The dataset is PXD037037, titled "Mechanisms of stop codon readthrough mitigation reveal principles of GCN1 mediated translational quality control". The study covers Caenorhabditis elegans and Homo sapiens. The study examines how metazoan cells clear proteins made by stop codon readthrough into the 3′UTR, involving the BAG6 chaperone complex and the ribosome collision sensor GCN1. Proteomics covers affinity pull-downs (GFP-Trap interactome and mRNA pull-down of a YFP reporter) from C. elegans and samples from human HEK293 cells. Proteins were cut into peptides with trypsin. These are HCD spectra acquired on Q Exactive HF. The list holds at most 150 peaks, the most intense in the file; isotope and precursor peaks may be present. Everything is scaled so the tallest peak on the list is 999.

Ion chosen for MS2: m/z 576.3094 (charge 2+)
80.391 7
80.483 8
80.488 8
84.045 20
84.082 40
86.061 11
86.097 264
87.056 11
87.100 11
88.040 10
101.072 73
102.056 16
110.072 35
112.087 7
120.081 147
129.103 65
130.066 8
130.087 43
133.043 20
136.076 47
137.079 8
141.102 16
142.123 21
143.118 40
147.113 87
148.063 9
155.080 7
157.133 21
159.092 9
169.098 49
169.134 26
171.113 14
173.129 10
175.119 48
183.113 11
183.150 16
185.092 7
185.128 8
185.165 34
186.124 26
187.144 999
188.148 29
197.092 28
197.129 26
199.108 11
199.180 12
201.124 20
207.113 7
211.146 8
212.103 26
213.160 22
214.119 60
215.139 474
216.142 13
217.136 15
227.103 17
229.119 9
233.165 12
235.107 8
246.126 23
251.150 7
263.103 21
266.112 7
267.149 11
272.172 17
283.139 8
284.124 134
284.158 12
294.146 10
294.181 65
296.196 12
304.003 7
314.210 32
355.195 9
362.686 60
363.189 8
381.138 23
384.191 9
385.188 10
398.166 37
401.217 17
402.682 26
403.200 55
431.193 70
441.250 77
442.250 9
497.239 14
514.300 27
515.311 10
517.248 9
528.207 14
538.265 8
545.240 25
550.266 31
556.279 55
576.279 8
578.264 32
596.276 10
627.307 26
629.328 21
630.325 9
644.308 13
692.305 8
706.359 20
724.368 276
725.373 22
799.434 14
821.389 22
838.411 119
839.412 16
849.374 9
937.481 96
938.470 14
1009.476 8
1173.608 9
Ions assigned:
147.113	y1 +K
294.181	y2 +F
441.250	y3 +F
556.279	y4 +D
724.368	y6 +PA
362.686	y6^2
838.411	y7 +N
937.481	y8 +V
215.139	b2 +TL
314.210	b3 +V
129.103	y1-H2O
130.087	y1-NH3
538.265	y4-H2O
706.359	y6-H2O
821.389	y7-NH3
197.129	b2-H2O
296.196	b3-H2O
187.144	a2
141.102	internal-PA-CO
169.098	internal-PA
185.165	internal-LV-CO
186.124	internal-VN-CO
212.103	internal-NP
213.160	internal-LV
214.119	internal-VN
235.107	internal-DF-CO
263.103	internal-DF
283.139	internal-NPA
284.124	internal-PAD
398.166	internal-NPAD
431.193	internal-PADF
578.264	internal-PADFF
84.082	immonium K-NH3
86.097	immonium L/I
87.056	immonium N
88.040	immonium D
120.081	immonium F
87.100	immonium L/I 13C
188.148	a2 13C
216.142	b2 13C
363.189	y6^2 13C
442.250	y3 13C
725.373	y6 13C
839.412	y7 13C
Call: TLVNPADFFK (confident, 99%)
Formula: C55H82N12O15
Error: +1.7 ppm
Share of listed intensity explained: 76%
Backbone bonds with an ion: 7 of 9
Source protein: Replication factor C subunit 1 (rfc-1, Q18841)
Location: 124-133
Species: Caenorhabditis elegans
Neutral mass: 1150.604 Da